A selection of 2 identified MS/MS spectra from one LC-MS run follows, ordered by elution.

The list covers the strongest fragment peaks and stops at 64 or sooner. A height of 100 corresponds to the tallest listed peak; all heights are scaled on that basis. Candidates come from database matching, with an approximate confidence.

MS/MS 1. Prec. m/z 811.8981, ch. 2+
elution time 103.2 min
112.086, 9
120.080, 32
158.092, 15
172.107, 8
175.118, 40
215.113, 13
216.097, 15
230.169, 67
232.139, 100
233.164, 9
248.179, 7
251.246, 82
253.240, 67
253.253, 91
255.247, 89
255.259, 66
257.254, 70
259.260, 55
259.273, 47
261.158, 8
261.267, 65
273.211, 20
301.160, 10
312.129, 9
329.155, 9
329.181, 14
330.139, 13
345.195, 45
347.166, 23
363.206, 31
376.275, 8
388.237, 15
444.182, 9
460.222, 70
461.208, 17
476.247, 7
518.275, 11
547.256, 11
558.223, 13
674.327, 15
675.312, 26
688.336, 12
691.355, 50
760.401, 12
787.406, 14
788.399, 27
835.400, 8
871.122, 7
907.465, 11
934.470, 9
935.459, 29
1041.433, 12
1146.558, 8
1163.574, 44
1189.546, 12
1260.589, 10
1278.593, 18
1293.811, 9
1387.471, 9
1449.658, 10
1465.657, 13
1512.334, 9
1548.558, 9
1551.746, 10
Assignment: [+229.1629]-DN[+0.9840]SQLFINNN[+0.9840]GR 99%
Bond coverage: 10 of 11 | From protein: Ig-like domain-containing protein (MGAL_10B033035, A0A8B6EE65) | Location: 258-269
Ions assigned: 112.086 is imm. R-NH3, 120.080 is imm. F, 158.092 is y1-NH3, 175.118 is y1, 215.113 is y2-NH3, 230.169 is whole tag, 232.139 is y2, 329.155 is y3-H2O, 329.181 is internal SQL, 330.139 is y3-NH3, 345.195 is b1, 347.166 is y3, 444.182 is y4-NH3, 460.222 is b2, 461.208 is y4, 476.247 is internal SQLF, 547.256 is b3, 558.223 is y5-NH3, 675.312 is b4, 688.336 is y6, 760.401 is a5, 788.399 is b5, 835.400 is y7, 907.465 is a6, 935.459 is b6, 1146.558 is y10-NH3, 1163.574 is y10, 1260.589 is y11-H2O, 1278.593 is y11

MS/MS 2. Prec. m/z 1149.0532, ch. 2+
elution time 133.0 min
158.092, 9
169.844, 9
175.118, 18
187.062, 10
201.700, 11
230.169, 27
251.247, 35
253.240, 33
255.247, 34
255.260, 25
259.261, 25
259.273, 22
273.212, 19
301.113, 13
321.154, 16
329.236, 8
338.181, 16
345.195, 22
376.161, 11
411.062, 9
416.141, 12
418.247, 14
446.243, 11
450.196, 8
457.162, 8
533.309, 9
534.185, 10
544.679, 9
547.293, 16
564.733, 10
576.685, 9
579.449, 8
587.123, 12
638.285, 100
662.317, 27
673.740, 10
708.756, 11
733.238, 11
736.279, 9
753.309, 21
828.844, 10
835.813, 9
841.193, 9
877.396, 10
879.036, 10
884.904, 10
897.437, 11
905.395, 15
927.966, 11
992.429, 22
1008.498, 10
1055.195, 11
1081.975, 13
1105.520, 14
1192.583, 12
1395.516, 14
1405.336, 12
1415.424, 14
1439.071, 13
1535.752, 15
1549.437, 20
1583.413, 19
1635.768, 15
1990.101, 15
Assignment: [+229.1629]-DTTN[+0.9840]ENSLVLNIN[+0.9840]GNEYR 95%
Bond coverage: 11 of 17 | From protein: Vitellinogen open beta-sheet domain-containing protein (MGAL_10B011716, A0A8B6HL13) | Location: 1041-1058
Ions assigned: 158.092 is y1-NH3, 175.118 is y1, 230.169 is whole tag, 301.113 is internal GNE, 321.154 is y2-NH3, 338.181 is y2, 345.195 is b1, 416.141 is internal N[+0.9840]GNE, 418.247 is a2, 446.243 is b2, 450.196 is y3-NH3, 547.293 is b3, 638.285 is y5, 662.317 is b4, 736.279 is y6-NH3, 753.309 is y6, 905.395 is b6, 992.429 is b7, 1105.520 is b8, 1192.583 is y10, 1635.768 is y14

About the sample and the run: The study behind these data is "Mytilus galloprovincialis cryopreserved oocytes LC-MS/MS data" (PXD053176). The sample was prepared from Mytilus galloprovincialis. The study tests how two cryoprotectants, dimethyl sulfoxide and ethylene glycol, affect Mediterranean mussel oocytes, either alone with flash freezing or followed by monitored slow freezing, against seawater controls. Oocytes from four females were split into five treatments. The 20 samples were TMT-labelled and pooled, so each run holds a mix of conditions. The sample: material: oocytes; multiplexed conditions: seawater control, DMSO 1.5 M, ethylene glycol 1.5 M, each cryoprotectant with flash freezing or monitored slow freezing; fraction: 1. The protease used was trypsin. MS/MS acquired on LTQ Orbitrap Elite.